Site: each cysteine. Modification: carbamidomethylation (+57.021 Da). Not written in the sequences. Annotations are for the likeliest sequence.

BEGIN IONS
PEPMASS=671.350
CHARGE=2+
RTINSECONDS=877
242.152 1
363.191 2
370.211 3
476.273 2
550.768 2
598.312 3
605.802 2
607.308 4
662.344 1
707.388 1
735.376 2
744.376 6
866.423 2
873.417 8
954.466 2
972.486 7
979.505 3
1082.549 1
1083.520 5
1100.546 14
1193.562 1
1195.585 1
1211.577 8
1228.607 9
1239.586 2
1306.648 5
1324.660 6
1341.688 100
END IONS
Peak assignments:
y3 +SEK 363.19
y4 +L 476.27
y5 +M 607.31
y6 +H 744.38
y7 +E 873.42
y8 +V 972.49
y9 +Q 1100.55
y9^2 550.77
y10 +Q 1228.61
b2 +LQ 242.15
b3 +Q 370.21
b6 +VEH 735.38
b7 +M 866.42
b8 +L 979.51
b10 +SE 1195.59
y8-H2O 954.47
y9-H2O 1082.55
y9-NH3 1083.52
y10-NH3 1211.58
y10-H2O^2 605.80
a6 707.39
precursor-H2O^2 662.34
precursor 1341.69
Sequences that fit:
- LQQVEHMLSEK	very high
Calculated monoisotopic mass: 1340.6758 Da; Explained intensity: 92%; Backbone bonds with an ion: 9 of 10; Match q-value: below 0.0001; Measured neutral mass: 1340.685 Da

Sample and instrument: The specimen is from Phytophthora nicotianae. Sample details: material: zoospore flagella membrane fraction; time: zoospore stage; medium: V8 liquid medium, then 2% water agar for 7 days, zoospores released in water; extract: membrane-enriched (Mem-PER), SDS-PAGE gel band in-gel tryptic digest. Proteins were cut into peptides with trypsin. The measurements were made on timsTOF Pro.